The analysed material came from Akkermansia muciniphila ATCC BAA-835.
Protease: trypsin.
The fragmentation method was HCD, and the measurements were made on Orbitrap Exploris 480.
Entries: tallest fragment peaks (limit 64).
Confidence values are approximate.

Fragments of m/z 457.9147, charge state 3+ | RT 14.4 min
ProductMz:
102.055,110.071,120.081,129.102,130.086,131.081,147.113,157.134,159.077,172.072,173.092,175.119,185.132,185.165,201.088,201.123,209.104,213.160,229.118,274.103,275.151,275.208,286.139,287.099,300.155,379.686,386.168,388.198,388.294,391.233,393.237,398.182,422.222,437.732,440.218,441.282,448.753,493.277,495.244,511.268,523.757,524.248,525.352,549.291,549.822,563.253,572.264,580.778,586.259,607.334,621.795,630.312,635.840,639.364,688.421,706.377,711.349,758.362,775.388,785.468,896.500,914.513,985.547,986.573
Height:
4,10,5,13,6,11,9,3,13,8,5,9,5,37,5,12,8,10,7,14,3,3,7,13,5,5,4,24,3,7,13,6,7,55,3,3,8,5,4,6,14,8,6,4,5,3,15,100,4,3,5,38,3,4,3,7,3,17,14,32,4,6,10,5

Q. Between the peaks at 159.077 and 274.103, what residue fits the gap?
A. The spacing comes out at 115.026. That corresponds to aspartate (D), residue mass 115.027.

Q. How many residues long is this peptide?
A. 12 amino acid residues.

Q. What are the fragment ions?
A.
- 147.11: y1 +K
- 275.21: y2 +K
- 388.29: y3 +L
- 525.35: y4 +H
- 688.42: y5 +Y
- 785.47: y6 +P
- 393.24: y6 2+
- 914.51: y7 +E
- 985.55: y8 +A
- 493.28: y8 2+
- 549.82: y9 2+ +L
- 607.33: y10 2+ +D
- 635.84: y11 2+ +G
- 159.08: b2 +TG
- 274.10: b3 +D
- 129.10: y1-H2O
- 130.09: y1-NH3
- 896.50: y7-H2O
- 448.75: y7-H2O 2+
- 440.22: b5-H2O
- 131.08: a2
- 286.14: int GDL
- 300.16: int DLA
- 398.18: int PYH
- 511.27: int PYHL
- 639.36: int PYHLK
- 102.06: imm(E)
- 110.07: imm(H)

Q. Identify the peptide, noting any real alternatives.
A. TGDLAEPYHLKK
Estimated confidence: confident

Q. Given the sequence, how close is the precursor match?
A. Since the calculated m/z is 457.9137, the error works out to +2.1 ppm.